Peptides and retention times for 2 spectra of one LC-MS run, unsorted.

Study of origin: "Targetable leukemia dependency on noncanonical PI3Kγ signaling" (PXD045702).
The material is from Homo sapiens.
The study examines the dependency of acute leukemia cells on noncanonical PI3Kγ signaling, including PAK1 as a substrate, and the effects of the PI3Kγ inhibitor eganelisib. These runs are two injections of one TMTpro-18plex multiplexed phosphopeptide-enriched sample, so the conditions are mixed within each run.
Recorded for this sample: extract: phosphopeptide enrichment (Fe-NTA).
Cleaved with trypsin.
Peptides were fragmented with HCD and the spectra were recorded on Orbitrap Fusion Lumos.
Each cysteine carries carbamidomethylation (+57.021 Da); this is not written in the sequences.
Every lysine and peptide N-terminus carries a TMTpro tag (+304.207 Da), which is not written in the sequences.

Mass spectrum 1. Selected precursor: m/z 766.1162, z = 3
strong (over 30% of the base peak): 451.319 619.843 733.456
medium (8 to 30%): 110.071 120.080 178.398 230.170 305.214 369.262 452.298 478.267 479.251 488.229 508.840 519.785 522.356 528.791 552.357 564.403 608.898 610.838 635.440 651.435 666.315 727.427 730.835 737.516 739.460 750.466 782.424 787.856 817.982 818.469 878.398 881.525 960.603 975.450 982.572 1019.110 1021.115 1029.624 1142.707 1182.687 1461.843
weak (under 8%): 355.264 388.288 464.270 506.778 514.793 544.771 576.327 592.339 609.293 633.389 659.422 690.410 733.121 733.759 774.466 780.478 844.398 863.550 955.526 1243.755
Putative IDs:
#1 KPS[Phospho]ISITTESLK - very strong, 99%
Fragment assignments: y1 451.319, y2 564.403, y3 651.435, y4 780.478, y5 881.525, y6 982.572, y8 1182.687, b1 737.516, b1^2 369.262, y11-H3PO4 1461.843, b3-H3PO4^2 452.298, b4-H3PO4^2 508.840, b5-H3PO4^2 552.357, b5-H2O^2 592.339, b6-H3PO4^2 608.898, b7-H3PO4^2 659.422, b9-H3PO4^2 774.466, b10-H3PO4^2 817.982, precursor-H3PO4^3 733.456, intact tag 305.214
Elution time: 75.6 minutes

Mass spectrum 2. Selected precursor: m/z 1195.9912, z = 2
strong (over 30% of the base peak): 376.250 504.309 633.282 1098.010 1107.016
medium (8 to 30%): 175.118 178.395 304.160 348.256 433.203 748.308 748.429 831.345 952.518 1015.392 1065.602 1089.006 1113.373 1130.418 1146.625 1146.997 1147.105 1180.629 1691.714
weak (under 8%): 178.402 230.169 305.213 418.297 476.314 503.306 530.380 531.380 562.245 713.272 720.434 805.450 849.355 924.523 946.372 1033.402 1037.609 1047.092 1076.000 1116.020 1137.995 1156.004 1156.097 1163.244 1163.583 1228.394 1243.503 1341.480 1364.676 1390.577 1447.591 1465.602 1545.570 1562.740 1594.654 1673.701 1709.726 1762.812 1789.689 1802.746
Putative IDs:
#1 AQPFGFIDS[Phospho]DT[Phospho]DAEEER - very strong, 99%
Fragment assignments: y1 175.118, y2 304.160, y3 433.203, y4 562.245, y5 633.282, y6 748.308, b1 376.250, b2 504.309, b4 748.429, b5 805.450, b6 952.518, b7 1065.602, b8 1180.629, y7-H3PO4 831.345, y8-H3PO4 946.372, y9-H3PO4 1113.373, y10-H3PO4 1228.394, y11-H3PO4 1341.480, y13-H3PO4 1545.570, y15-H3PO4 1789.689, b10-H3PO4 1364.676, a1 348.256, a2 476.314, a4 720.434, a6 924.523, a7 1037.609, precursor-H3PO4^2 1146.997, intact tag 305.213
Elution time: 74.1 minutes